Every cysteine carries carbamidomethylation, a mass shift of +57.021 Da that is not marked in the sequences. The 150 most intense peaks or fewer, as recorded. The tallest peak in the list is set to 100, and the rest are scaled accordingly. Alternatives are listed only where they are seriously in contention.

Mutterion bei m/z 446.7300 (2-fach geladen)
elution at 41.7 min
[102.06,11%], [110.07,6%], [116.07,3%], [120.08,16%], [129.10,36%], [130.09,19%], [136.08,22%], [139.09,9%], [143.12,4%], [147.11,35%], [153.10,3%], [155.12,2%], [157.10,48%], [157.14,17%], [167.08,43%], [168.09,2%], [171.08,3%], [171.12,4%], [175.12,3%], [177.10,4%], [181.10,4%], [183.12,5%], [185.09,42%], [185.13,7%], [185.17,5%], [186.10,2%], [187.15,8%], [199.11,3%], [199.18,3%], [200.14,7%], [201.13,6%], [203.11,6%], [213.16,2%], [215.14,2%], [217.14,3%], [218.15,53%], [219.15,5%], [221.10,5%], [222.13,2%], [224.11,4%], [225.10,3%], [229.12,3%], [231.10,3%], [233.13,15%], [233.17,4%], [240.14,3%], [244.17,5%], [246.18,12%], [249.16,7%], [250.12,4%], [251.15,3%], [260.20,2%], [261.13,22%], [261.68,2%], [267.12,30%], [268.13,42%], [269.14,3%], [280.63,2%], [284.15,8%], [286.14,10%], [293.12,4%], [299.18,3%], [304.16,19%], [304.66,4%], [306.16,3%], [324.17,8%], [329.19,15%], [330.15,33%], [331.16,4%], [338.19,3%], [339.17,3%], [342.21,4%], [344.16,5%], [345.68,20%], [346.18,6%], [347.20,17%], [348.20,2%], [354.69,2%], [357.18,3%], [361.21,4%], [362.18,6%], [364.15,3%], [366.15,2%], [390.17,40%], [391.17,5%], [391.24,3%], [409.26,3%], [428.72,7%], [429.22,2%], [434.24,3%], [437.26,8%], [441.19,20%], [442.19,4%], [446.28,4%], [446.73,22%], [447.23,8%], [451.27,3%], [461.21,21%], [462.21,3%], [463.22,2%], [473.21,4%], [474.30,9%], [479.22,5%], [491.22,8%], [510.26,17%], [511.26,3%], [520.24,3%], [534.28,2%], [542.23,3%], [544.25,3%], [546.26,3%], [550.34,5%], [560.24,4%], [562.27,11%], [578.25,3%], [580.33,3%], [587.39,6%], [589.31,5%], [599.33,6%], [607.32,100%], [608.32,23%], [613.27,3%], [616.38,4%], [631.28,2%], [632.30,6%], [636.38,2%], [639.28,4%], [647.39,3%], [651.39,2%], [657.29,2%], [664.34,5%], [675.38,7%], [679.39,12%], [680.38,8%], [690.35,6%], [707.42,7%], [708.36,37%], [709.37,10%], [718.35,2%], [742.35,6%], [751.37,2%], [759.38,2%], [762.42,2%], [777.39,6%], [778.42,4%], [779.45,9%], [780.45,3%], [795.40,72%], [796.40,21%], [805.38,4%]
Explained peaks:
mz,ion
147.11,y1 +K
218.15,y2 +A
347.20,y3 +E
510.26,y4 +Y
607.32,y5 +P
304.16,y5++
708.36,y6 +T
354.69,y6++
795.40,y7 +S
185.09,b2 +PS
286.14,b3 +T
546.26,b5 +PY
129.10,y1-H2O
130.09,y1-NH3
200.14,y2-H2O
201.13,y2-NH3
329.19,y3-H2O
589.31,y5-H2O
690.35,y6-H2O
345.68,y6-H2O++
777.39,y7-H2O
167.08,b2-H2O
268.13,b3-H2O
657.29,b6-H2O
157.10,a2
446.73,precursor++
171.12,internal TP-CO
181.10,internal TP-H2O
199.11,internal TP
233.13,internal PY-CO
261.13,internal PY
293.12,internal YE
344.16,internal TPY-H2O
362.18,internal TPY
364.15,internal YEA
390.17,internal PYE
461.21,internal PYEA
491.22,internal TPYE
102.06,immonium E
136.08,immonium Y
168.09,b2-H2O isotope
186.10,b2 isotope
219.15,y2 isotope
304.66,y5++ isotope
346.18,y6-H2O++ isotope
348.20,y3 isotope
391.17,internal PYE isotope
447.23,precursor++ isotope
462.21,internal PYEA isotope
511.26,y4 isotope
608.32,y5 isotope
709.37,y6 isotope
796.40,y7 isotope
Candidate: PSTPYEAK (secure)
Mods: none
Chemical formula: C40H61N9O14
Calculated mass: 891.4338 Da
Mass error: +13.0 ppm
Protein's organism: Brochothrix thermosphacta
Measured neutral mass: 891.445 Da
Termini: one end was not made by the enzyme

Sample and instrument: Experimental condition: material: bacterial cells; medium: meat simulation medium; time: exponential growth phase. The proteins were cleaved with trypsin. The instrument in this experiment was Q Exactive HF-X; ions were fragmented by HCD.